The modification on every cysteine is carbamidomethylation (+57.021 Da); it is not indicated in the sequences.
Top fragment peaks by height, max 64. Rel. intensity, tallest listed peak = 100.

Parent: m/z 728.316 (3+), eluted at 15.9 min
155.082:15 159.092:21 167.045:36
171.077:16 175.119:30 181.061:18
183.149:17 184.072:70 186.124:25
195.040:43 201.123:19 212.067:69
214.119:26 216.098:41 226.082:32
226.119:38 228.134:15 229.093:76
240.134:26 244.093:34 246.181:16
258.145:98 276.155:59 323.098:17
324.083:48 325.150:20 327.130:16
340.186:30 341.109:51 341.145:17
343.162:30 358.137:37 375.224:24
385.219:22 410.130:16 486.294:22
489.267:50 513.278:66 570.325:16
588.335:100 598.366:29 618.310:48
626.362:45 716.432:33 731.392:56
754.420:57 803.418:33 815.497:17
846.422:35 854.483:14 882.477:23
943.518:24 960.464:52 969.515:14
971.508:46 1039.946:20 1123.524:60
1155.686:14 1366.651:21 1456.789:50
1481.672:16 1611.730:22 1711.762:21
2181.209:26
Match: NNENTEDDKYNDLENVEK
Conf.: firm
Competing matches: -
PTMs: none
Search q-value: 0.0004
Protein: Uncharacterized protein (PF3D7_0921700, Q8I2T6)
Residues: 236-253
Protein's organism: Plasmodium falciparum
Peak labels: 276.155 -> y2, 375.224 -> y3, 489.267 -> y4, 618.310 -> y5, 731.392 -> y6, 846.422 -> y7, 960.464 -> y8, 1123.524 -> y9, 1366.651 -> y11, 1481.672 -> y12, 1711.762 -> y14, 229.093 -> b2, 358.137 -> b3, 258.145 -> y2-H2O, 212.067 -> b2-NH3, 341.109 -> b3-NH3, 343.162 -> int(NDL)

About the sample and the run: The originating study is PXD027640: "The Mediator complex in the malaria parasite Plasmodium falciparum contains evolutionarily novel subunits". Source organism: Plasmodium falciparum 3D7. Conditions of this sample: strain: 3D7; genotype: PfMed31 HA-tagged; treatment: bait: PfMed31-HA. Protease for the digest: trypsin. What were the spectra measured on? Q Exactive.